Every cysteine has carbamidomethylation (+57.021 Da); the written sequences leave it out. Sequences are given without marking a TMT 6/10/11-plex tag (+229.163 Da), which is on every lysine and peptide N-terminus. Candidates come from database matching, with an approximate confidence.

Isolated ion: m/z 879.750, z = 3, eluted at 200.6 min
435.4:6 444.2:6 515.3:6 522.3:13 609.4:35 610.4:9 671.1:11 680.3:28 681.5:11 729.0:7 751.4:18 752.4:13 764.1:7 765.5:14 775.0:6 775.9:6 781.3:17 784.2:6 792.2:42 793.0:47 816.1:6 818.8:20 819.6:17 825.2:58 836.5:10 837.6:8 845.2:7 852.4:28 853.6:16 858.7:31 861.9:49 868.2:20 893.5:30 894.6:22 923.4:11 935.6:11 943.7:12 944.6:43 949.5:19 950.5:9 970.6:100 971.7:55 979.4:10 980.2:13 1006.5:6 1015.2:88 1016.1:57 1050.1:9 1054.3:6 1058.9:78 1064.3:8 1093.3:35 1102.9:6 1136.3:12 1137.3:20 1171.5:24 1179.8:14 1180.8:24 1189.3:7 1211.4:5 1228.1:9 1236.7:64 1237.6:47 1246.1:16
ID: LCYVALDFENEMATAASSSSLE, highly likely
PTMs: only the fixed ones; Elemental formula: C110[13C]4H178N25[15N]O41S2; Monoisotopic mass: 2636.2189 Da; Matched intensity: 46%; Bonds covered: 13 of 21; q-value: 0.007; Measured neutral mass: 2636.228 Da; Termini: one end was not made by the enzyme
Interpreted peaks: 435.4 y(4) | 522.3 y(5) | 609.4 y(6) | 610.4 y(6) isotope | 680.3 y(7) | 681.5 y(7) isotope | 751.4 y(8) | 765.5 b(4) | 792.2 b(11)^2 | 836.5 b(5) | 852.4 y(9) | 893.5 b(13)^2 | 923.4 y(10) | 949.5 b(6) | 950.5 b(6) isotope | 970.6 b(15)-18^2 | 979.4 b(15)^2 | 1015.2 b(16)^2 | 1058.9 b(17)^2 | 1093.3 b(18)-18^2 | 1189.3 b(20)^2 | 1211.4 b(8) | 1236.7 b(21)-18^2

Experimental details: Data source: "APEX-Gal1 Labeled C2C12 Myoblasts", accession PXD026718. Sample origin: Mus musculus. Sample details: strain: C2C12; material: myoblast cells; treatment: APEX-galectin-1 proximity labeling; extract: streptavidin enrichment of biotinylated proteins. Enzyme: trypsin. Measured on Orbitrap Fusion (CID). Fragment m/z values are accurate only to about 0.5.